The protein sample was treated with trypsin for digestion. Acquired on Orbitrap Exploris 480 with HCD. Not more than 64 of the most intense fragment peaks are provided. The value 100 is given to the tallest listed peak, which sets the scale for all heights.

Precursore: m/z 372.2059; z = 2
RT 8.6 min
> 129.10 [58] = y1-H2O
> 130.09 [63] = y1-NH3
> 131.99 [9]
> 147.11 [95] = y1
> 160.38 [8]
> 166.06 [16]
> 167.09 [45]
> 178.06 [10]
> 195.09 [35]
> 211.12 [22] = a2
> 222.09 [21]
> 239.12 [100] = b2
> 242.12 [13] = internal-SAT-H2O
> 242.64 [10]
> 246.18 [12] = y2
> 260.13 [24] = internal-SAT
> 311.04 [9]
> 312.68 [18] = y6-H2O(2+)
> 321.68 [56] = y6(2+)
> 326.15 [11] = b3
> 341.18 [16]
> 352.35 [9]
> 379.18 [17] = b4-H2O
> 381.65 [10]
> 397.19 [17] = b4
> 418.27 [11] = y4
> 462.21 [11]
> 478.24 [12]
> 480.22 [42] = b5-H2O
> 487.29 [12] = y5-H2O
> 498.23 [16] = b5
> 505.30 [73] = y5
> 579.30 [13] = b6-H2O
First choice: THSATVK
Estimated probability: 99%
Formula: C31H54N10O11
Monoisotopic mass: 742.3974 Da
Precursor mass error: -0.1 ppm
Residues whose order the peaks leave open: none